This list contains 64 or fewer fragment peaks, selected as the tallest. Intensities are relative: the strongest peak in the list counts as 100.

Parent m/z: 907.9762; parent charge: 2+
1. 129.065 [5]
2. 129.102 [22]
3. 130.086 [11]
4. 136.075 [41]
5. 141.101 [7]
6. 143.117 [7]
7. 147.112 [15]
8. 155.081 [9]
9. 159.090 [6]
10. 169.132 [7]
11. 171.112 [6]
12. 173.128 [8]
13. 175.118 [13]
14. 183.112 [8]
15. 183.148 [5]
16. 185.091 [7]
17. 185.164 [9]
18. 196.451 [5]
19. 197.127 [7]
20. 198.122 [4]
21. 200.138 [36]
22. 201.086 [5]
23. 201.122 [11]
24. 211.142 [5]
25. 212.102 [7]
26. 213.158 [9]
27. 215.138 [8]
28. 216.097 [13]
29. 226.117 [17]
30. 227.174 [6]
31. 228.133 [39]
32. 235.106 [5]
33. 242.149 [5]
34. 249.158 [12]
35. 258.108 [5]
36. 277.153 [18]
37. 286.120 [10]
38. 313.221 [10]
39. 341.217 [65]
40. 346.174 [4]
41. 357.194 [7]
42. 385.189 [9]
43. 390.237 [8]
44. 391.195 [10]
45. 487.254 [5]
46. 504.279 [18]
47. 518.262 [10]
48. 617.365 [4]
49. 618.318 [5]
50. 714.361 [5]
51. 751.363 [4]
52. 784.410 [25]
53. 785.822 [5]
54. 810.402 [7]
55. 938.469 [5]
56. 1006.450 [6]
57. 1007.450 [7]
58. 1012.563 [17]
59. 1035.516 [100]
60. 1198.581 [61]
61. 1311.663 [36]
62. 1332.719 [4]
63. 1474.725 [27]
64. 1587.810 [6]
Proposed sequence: NLLYIYPQSLNFSSR [99%]
Modified residues: none | Chemical formula: C84H127N21O24 | Backbone bonds with an ion: 8 of 14 | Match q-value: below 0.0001 | Neutral mass: 1813.938 Da
What each peak is: 136.075 immonium Y, 173.128 SL-CO internal, 175.118 y1, 183.112 SL-H2O internal, 198.122 PQ-CO internal, 200.138 a2, 201.122 SL internal, 216.097 QS internal, 226.117 PQ internal, 227.174 LL internal, 228.133 b2, 235.106 FS internal, 249.158 LY-CO internal, 277.153 LY internal, 313.221 a3, 341.217 b3, 390.237 LLY internal, 487.254 b4-NH3, 504.279 b4, 518.262 y9++, 617.365 b5, 810.402 y7, 938.469 y8, 1035.516 y9, 1198.581 y10, 1311.663 y11, 1474.725 y12, 1587.810 y13

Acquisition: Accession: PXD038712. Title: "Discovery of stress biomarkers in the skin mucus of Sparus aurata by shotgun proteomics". The sample originates from Sparus aurata. The sample: material: skin mucus; treatment: hypoxia. The protease used was trypsin. Tandem mass spectra were obtained on Q Exactive.